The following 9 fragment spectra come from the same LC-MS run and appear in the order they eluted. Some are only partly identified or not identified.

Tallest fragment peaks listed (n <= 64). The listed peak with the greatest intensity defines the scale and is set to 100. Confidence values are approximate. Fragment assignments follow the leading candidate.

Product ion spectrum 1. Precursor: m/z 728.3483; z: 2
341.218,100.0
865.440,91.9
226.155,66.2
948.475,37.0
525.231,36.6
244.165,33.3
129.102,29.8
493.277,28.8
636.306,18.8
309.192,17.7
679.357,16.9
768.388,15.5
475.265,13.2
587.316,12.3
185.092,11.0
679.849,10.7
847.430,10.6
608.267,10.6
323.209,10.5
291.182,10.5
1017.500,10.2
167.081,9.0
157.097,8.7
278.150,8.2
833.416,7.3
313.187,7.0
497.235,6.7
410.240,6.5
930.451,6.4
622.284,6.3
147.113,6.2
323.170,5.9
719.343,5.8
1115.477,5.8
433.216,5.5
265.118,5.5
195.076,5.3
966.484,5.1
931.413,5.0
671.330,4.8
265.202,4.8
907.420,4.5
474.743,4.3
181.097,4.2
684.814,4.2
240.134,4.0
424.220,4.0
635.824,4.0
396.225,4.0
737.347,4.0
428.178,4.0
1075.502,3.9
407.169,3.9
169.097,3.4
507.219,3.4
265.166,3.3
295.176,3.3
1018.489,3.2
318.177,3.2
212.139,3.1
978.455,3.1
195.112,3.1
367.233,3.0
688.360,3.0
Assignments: 147.11 = y(1) +K, 244.17 = y(2) +P, 341.22 = y(3) +P, 671.33 = y(7), 768.39 = y(8) +P, 865.44 = y(9) +P, 636.31 = y(12) 2+ +PKT(ph), 185.09 = b(2) +PS, 410.24 = b(4) +PK, 1115.48 = b(11), 129.10 = y(1)-H2O, 226.16 = y(2)-H2O, 323.21 = y(3)-H2O, 847.43 = y(9)-H2O, 424.22 = y(9)-H2O 2+, 948.48 = y(10)-H3PO4, 474.74 = y(10)-H3PO4 2+, 587.32 = y(12)-H3PO4 2+, 167.08 = b(2)-H2O, 493.28 = b(5)-H3PO4, 1017.50 = b(11)-H3PO4, 157.10 = a(2), 679.36 = p-H3PO4 2+, 719.34 = p-H2O 2+, 195.11 = int. PP, 295.18 = int. SPK-H2O, 313.19 = int. SPK, 407.17 = int. PKT(ph), 428.18 = int. PGSGE, 525.23 = int. PPGSGE
Best candidate: PSPKT(ph)PPGSGEPPK
Probability correct: 99%
Modified residues: phosphorylation on T5
Theoretical neutral mass: 1454.6807 Da
Protein: Microtubule-associated protein tau (Mapt, P10637)
Position in protein: 469-482
Peptide ends: one end was not made by the enzyme

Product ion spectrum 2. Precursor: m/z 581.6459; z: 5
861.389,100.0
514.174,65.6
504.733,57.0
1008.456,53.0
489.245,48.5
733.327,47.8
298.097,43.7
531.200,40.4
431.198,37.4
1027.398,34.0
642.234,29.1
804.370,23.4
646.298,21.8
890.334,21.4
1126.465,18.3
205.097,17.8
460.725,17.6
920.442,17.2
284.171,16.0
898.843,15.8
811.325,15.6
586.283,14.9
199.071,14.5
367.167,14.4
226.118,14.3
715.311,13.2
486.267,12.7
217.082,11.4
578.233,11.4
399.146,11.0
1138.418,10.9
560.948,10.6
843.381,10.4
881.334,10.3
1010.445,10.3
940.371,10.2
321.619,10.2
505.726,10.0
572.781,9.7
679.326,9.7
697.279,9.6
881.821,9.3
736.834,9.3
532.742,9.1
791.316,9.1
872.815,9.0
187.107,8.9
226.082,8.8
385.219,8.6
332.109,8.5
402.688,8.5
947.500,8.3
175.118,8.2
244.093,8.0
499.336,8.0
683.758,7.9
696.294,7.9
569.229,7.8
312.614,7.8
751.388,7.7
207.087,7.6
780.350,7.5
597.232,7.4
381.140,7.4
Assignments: 284.17 = y(2) +HK, 385.22 = y(3) +T, 486.27 = y(4) +T, 646.30 = y(5) +C(cam), 733.33 = y(6) +S, 367.17 = y(6) 2+, 804.37 = y(7) +A, 402.69 = y(7) 2+, 861.39 = y(8) +G, 431.20 = y(8) 2+, 1008.46 = y(9) +F, 504.73 = y(9) 2+, 298.10 = b(2) +HC(cam), 399.15 = b(3) +T, 514.17 = b(4) +D, 642.23 = b(5) +Q, 321.62 = b(5) 2+, 683.76 = b(11) 2+, 898.84 = b(15) 2+, 843.38 = y(8)-H2O, 312.61 = b(5)-H2O 2+, 890.33 = b(15)-NH3 2+, 199.07 = int. TD-H2O, 205.10 = int. FG, 217.08 = int. TD, 244.09 = int. DQ, 332.11 = int. DTD
Best candidate: HC(cam)TDQQSENHEVDTDVFGASC(cam)TTHK isolated at M+1
Probability correct: 99%
Modified residues: carbamidomethylation on C2 and carbamidomethylation on C21
Theoretical neutral mass: 2902.1882 Da
Protein: RAB7A-interacting MON1-CCZ1 complex subunit 1 (Rimoc1, Q8BR90)
Position in protein: 224-248

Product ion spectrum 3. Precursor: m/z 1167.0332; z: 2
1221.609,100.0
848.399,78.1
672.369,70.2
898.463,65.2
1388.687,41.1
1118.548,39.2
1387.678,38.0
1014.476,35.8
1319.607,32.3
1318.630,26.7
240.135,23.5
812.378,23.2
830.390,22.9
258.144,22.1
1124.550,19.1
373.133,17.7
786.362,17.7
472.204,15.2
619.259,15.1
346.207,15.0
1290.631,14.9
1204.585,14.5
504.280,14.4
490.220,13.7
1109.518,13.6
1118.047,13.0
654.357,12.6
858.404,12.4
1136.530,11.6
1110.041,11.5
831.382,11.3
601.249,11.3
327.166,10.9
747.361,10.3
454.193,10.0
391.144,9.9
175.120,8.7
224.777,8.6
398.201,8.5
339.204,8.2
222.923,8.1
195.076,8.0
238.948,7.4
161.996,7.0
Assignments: 346.21 = y(3) +AQK, 504.28 = y(5) +GT, 672.37 = y(7) +PA, 898.46 = y(9) +PE, 1124.55 = y(11) +PE, 1221.61 = y(12) +P, 258.14 = y(2)-NH3, 654.36 = y(7)-H2O, 1204.59 = y(12)-NH3, 1290.63 = y(13)-H2O, 1387.68 = y(14)-H2O, 1388.69 = y(14)-NH3, 373.13 = b(4)-H3PO4, 472.20 = b(5)-H3PO4, 601.25 = b(6)-H3PO4, 830.39 = b(8)-H3PO4, 1014.48 = b(10)-H3PO4, 1118.05 = p-H3PO4 2+, 327.17 = int. PAGT, 398.20 = int. PAGTA
Best candidate: T(ph)SN(deam)SVEKTPSPPEPEPAGTAQK
Probability correct: 90%
Modified residues: phosphorylation on T1 and deamidation on N3
Theoretical neutral mass: 2332.0472 Da
Protein: Breast carcinoma-amplified sequence 1 homolog (Bcas1, Q80YN3)
Position in protein: 516-537

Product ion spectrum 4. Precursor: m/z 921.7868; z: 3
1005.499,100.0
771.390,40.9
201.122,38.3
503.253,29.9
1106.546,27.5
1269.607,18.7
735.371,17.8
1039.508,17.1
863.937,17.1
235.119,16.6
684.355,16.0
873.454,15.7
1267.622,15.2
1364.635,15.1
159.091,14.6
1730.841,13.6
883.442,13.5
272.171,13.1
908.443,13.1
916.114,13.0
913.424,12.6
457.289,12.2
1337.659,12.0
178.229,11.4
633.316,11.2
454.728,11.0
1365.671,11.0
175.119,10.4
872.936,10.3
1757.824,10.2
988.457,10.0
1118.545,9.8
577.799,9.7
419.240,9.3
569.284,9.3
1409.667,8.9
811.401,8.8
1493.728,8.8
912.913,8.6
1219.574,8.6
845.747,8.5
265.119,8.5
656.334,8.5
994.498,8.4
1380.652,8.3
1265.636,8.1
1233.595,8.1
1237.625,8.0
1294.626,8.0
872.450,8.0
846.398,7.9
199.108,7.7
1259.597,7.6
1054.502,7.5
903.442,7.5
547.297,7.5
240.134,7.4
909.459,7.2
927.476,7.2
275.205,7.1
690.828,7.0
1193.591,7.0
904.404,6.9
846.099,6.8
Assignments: 175.12 = y(1) +R, 272.17 = y(2) +P, 419.24 = y(3) +F, 547.30 = y(4) +Q, 684.36 = y(5) +H, 771.39 = y(6) +S, 908.44 = y(7) +H, 454.73 = y(7) 2+, 1005.50 = y(8) +P, 503.25 = y(8) 2+, 1106.55 = y(9) +T, 1269.61 = y(10) +Y, 1267.62 = y(24) 2+, 656.33 = b(6), 1039.51 = b(11), 1237.63 = b(13) +PT, 1294.63 = b(14) +G, 1365.67 = b(15) +A, 1493.73 = b(16) +Q, 1757.82 = b(18) +YT, 1380.65 = y(11)-NH3, 690.83 = y(11)-NH3 2+, 735.37 = b(7)-H2O, 1118.55 = b(12)-H2O, 201.12 = a(2), 199.11 = int. PT, 235.12 = int. PH, 265.12 = int. YT
Best candidate: DLPSSRPGTAGPTGAQYTPHSHQFPR isolated at M+1
Probability correct: 99%
Modified residues: none
Theoretical neutral mass: 2761.3321 Da
Protein: Regulatory-associated protein of mTOR (Rptor, Q8K4Q0)
Position in protein: 900-925

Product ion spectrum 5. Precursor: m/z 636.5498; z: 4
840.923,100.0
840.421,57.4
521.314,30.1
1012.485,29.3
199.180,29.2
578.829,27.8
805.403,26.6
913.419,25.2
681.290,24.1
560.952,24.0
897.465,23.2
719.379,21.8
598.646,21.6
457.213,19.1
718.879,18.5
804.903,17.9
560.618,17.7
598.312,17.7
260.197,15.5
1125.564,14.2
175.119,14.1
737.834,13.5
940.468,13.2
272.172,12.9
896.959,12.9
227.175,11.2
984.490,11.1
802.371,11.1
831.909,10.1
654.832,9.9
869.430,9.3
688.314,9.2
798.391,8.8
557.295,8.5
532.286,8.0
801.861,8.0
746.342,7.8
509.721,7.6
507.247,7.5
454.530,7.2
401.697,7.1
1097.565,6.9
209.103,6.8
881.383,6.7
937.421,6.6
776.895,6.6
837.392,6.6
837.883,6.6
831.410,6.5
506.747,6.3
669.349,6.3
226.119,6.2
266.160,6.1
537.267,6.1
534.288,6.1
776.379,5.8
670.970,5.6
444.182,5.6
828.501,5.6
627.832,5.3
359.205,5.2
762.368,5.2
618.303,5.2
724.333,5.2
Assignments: 532.29 = y(4), 669.35 = y(5) +H, 798.39 = y(6) +E, 869.43 = y(7) +A, 940.47 = y(8) +A, 831.41 = y(14) 2+, 802.37 = y(20) 3+, 266.16 = b(2) +HK, 881.38 = b(7), 509.72 = b(8) 2+ +H, 681.29 = b(11) 2+ +LDD, 454.53 = b(11) 3+, 737.83 = b(12) 2+ +L, 801.86 = b(13) 2+ +Q, 837.39 = b(14) 2+ +A, 937.42 = b(16) 2+ +AE, 670.97 = b(17) 3+ +H, 831.91 = y(14) 2+ M+1
Best candidate: HKEENNEHLDDLQAAEHAWQK isolated at M+1
Probability correct: 99%
Modified residues: none
Theoretical neutral mass: 2541.1633 Da
Protein: Ubiquitin carboxyl-terminal hydrolase 8 (Usp8, Q80U87)
Position in protein: 855-875

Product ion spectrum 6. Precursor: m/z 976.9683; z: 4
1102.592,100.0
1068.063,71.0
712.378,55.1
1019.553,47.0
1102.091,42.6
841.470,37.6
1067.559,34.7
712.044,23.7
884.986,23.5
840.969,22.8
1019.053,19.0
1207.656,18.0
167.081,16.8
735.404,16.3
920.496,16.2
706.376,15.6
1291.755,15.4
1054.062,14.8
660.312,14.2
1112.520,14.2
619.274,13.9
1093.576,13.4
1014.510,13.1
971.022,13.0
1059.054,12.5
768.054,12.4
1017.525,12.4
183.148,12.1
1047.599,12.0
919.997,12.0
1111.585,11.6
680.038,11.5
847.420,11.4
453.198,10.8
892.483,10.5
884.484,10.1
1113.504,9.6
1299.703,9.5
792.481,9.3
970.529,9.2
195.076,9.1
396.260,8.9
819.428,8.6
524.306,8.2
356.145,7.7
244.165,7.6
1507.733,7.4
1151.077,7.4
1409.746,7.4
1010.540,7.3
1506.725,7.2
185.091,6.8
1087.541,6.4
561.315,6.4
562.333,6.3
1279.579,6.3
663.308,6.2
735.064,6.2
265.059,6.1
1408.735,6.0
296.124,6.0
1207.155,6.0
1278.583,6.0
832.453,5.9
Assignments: 792.48 = y(7), 1047.60 = y(10) +PAS, 524.31 = y(10) 2+, 840.97 = y(16) 2+, 884.48 = y(17) 2+ +S, 920.00 = y(18) 2+ +A, 970.53 = y(19) 2+ +T, 1019.05 = y(20) 2+ +P, 1151.08 = y(22) 2+ +PS(ph), 832.45 = y(16)-NH3 2+, 1010.54 = y(20)-NH3 2+, 1102.09 = y(22)-H3PO4 2+, 1207.16 = y(24)-H3PO4 2+, 396.26 = b(4)-H3PO4, 660.31 = b(6)-H3PO4, 1506.73 = b(14)-H3PO4, 356.15 = int. PEE, 453.20 = int. PPEE, 841.47 = y(16) 2+ M+1, 920.50 = y(18) 2+ M+1, 971.02 = y(19) 2+ M+1, 1102.59 = y(22)-H3PO4 2+ M+1, 1507.73 = b(14)-H3PO4 M+1
Best candidate: IAKT(ph)PS(ph)PPEEPSPLPS(ph)PTASPNHTLAPASPAPVRPR
Probability correct: 75%
Other candidates: IAKT(ph)PSPPEEPS(ph)PLPS(ph)PTASPNHTLAPASPAPVRPR (confidence 5%); another sequence or form (confidence 20%)

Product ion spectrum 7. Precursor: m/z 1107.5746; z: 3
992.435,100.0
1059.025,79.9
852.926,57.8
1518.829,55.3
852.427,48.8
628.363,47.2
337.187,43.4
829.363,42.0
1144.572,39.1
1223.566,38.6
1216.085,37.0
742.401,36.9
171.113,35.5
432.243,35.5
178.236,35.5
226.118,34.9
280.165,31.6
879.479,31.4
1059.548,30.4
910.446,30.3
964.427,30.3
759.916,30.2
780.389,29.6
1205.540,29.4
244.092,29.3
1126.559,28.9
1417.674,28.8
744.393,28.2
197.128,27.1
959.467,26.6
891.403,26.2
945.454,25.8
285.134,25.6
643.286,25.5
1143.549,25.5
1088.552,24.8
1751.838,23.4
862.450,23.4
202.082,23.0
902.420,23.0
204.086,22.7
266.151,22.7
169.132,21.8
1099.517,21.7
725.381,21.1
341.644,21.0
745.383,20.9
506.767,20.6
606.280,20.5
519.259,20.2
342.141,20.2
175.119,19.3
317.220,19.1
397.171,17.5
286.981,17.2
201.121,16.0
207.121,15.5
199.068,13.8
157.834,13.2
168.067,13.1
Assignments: 317.22 = y(3) +GIK, 432.24 = y(4) +D, 628.36 = y(6) +PV, 742.40 = y(7) +N, 879.48 = y(8) +H, 1518.83 = y(14), 759.92 = y(14) 2+, 202.08 = b(2) +NS, 1223.57 = b(12), 1417.67 = b(14) +PP, 780.39 = b(16) 2+ +AA, 725.38 = y(7)-NH3, 862.45 = y(8)-NH3, 342.14 = b(4)-H3PO4, 1205.54 = b(12)-H2O, 266.15 = int. PPA, 337.19 = int. PPAA
Best candidate: NSS(ph)AITSPKGSLPPAALEPQTTVIHNPVDGIK isolated at M+1
Probability correct: 40%
Other candidates: NSSAITS(ph)PKGSLPPAALEPQTTVIHNPVDGIK isolated at M+1 (confidence 35%); NSSAIT(ph)SPKGSLPPAALEPQTTVIHNPVDGIK isolated at M+1 (confidence 5%); another sequence or form (confidence 20%)
Protein: Calcium/calmodulin-dependent protein kinase type II subunit beta (Camk2b, P28652)
Position in protein: 361-392

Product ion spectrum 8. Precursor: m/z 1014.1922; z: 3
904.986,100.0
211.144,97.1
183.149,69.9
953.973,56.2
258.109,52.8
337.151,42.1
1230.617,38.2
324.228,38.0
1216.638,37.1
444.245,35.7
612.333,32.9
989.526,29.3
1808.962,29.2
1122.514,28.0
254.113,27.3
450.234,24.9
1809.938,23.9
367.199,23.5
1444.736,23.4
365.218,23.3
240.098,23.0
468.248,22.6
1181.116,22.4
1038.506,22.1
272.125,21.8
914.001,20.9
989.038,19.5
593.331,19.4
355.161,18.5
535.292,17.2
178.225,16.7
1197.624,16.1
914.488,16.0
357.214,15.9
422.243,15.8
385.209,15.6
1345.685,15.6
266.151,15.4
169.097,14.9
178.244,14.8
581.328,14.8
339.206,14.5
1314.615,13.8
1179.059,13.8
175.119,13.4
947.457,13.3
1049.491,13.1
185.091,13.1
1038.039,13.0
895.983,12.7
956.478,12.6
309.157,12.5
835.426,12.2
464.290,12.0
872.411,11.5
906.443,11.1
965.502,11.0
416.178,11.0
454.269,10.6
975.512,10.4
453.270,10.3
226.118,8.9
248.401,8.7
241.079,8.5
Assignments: 444.25 = y(4), 612.33 = y(6) +PA, 1314.62 = y(13), 953.97 = y(19) 2+, 258.11 = b(2) +EQ, 355.16 = b(3) +P, 468.25 = b(4) +L, 581.33 = b(5) +L, 1216.64 = y(13)-H3PO4, 1345.69 = y(14)-H3PO4, 1444.74 = y(15)-H3PO4, 1808.96 = y(19)-H3PO4, 904.99 = y(19)-H3PO4 2+, 989.04 = y(21)-H3PO4 2+, 1181.12 = y(25)-H3PO4 2+, 240.10 = b(2)-H2O, 241.08 = b(2)-NH3, 337.15 = b(3)-H2O, 450.23 = b(4)-H2O, 835.43 = b(8)-NH3, 169.10 = int. PA, 183.15 = int. PL-CO, 185.09 = int. PS, 211.14 = int. PL, 226.12 = int. QP, 254.11 = int. PSS-H2O, 266.15 = int. PAP, 272.13 = int. PSS, 324.23 = int. PLL, 339.21 = int. QPL, 365.22 = int. PPAV, 385.21 = int. LPSS, 464.29 = int. PPAVV, 593.33 = int. PPAVVE
Best candidate: EQPLLPSSLPAPPAVVEPAGRPGS(ph)PAPAEK isolated at M+1
Probability correct: 90%
Modified residues: phosphorylation on S24
Theoretical neutral mass: 3038.5478 Da
Protein: Potassium channel subfamily K member 4 (Kcnk4, O88454)
Position in protein: 301-330

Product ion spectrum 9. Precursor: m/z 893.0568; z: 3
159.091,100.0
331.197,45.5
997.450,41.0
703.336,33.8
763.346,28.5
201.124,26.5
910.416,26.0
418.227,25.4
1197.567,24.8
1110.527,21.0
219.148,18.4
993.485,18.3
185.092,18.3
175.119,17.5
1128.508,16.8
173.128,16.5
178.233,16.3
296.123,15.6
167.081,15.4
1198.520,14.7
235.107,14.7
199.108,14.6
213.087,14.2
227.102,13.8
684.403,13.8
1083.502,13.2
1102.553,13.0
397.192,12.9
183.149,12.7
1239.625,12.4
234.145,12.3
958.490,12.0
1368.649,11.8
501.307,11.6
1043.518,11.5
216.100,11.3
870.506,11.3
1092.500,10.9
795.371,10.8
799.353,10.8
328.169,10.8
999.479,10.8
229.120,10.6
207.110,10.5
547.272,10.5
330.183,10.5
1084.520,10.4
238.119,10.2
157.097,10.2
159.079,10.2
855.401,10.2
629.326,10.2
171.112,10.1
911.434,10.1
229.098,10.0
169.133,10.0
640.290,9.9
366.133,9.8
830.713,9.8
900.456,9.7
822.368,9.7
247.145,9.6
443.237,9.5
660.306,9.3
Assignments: 234.15 = y(2) +SK, 331.20 = y(3) +P, 418.23 = y(4) +S, 547.27 = y(5) +E, 763.35 = y(7) +SE, 910.42 = y(8) +F, 997.45 = y(9) +S, 1110.53 = y(10) +L, 1197.57 = y(11) +S, 229.12 = b(2) +DL, 157.10 = y(3)-H2O 2+, 397.19 = b(3)-H2O, 201.12 = a(2), 328.17 = int. PMV, 159.09 = immonium W
Best candidate: DLWPMVS(ph)PEDTQSLSFSEESPSK isolated at M+1
Probability correct: 80%
Other candidates: DLWPMVSPEDT(ph)QSLSFSEESPSK isolated at M+1 (confidence 5%)
Protein: Microtubule-associated protein 1A (Map1a, Q9QYR6)
Position in protein: 1171-1193

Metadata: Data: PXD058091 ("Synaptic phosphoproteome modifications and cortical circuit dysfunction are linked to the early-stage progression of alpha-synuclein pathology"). Organism: Mus musculus. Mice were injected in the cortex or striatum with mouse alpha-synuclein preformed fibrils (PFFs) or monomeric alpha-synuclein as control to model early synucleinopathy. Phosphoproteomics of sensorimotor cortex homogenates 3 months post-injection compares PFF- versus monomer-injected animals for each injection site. Sample details: strain: C57; material: sensorimotor cortex homogenate; treatment: alpha-synuclein preformed fibrils; time: 3 months post-injection; extract: phosphopeptide enrichment (PolyMAC). Proteins were cut into peptides with trypsin. Instrument: Orbitrap Fusion Lumos; fragmentation: HCD.